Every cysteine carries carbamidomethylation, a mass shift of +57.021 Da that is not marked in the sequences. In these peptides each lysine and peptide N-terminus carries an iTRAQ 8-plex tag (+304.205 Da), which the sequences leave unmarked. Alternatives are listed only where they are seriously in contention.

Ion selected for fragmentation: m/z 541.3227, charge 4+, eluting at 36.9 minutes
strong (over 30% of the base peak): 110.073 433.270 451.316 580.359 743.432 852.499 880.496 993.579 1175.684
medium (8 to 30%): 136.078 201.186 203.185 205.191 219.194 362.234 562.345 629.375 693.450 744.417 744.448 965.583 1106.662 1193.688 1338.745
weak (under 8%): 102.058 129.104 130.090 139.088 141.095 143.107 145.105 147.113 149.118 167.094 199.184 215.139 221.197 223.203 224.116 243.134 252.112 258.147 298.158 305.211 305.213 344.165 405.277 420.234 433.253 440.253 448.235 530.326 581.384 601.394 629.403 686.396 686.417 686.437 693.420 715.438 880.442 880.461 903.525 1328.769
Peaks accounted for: {"880.50": "b7", "743.43": "b6", "1175.68": "b10-H2O", "451.32": "y1", "852.50": "a7", "110.07": "imm H", "580.36": "y2", "993.58": "b8", "433.27": "b2", "1106.66": "b9", "136.08": "imm Y", "1193.69": "b10", "1338.75": "b11-H2O", "693.45": "y3", "562.35": "y2-H2O", "362.23": "b1", "965.58": "a8", "405.28": "a2", "686.42": "b5", "629.40": "b4", "215.14": "internal LE-CO", "530.33": "b3", "243.13": "internal LE", "715.44": "a6", "252.11": "internal GGH", "601.39": "a4", "305.21": "tag ion"}
Sequences that fit:
- GAPVGGHILSYLLEK 0.99
Modified residues: only the fixed ones
Formula: C86[13C]14H164N24[15N]2O26
Calculated mass: 2161.2720 Da
Precursor mass error: -4.8 ppm
Share of listed intensity explained: 74%
Protein: Myosin IC (MYO1C, A0ABI8ALD7)
Position in protein: 191-205
Organism: Felis catus
Precursor neutral mass: 2161.262 Da

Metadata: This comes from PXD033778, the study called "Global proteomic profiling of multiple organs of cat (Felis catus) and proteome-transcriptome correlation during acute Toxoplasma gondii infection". Sample organism: Felis catus. The sample: time: 7 days post-infection. The proteins had been digested by trypsin. The mass spectrometer was TripleTOF 5600.